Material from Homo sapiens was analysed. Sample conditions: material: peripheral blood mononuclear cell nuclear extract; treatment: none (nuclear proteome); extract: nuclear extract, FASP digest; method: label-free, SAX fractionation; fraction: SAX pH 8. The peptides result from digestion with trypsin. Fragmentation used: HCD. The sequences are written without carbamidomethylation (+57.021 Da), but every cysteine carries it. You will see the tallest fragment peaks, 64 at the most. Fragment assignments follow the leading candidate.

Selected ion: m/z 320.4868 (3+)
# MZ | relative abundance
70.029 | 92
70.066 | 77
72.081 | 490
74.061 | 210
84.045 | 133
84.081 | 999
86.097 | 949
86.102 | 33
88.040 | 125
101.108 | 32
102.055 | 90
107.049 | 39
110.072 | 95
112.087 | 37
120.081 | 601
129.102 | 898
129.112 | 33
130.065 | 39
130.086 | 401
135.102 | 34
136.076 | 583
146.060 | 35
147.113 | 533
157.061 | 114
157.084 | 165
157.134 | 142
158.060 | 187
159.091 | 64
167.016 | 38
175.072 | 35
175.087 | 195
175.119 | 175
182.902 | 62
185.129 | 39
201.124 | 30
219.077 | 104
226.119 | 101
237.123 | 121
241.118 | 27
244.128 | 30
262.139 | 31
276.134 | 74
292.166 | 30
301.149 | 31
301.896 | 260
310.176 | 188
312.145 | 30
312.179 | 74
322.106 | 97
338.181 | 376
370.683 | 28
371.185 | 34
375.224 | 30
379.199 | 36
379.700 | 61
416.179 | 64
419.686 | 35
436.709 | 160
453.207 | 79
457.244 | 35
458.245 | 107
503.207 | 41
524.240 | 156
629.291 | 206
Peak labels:
y1 +K: 147.113
y1^2: 74.061
y2 +Y: 310.176
y3 +F: 457.244
y5 +GD: 629.291
y6^2 +K: 379.199
y7^2 +D: 436.709
b5: 503.207
y1-H2O: 129.102
y1-NH3: 130.086
y2-H2O: 292.166
y6-NH3^2: 370.683
a2: 175.072
DKG internal: 301.149
DKGD internal: 416.179
imm. K-NH3: 84.081
imm. D: 88.040
imm. K: 101.108
imm. F: 120.081
imm. Y: 136.076
Candidate sequences:
1. SDKGDFYK, secure, 99%
Mods: none | Theoretical neutral mass: 958.4396 Da | Intensity explained: 50% | Backbone bonds with an ion: 6 of 7 | Protein match: Exocyst complex component 1 (EXOC1, Q9NV70) | Protein positions: 58-65 | Species: Homo sapiens | Measured neutral mass: 958.439 Da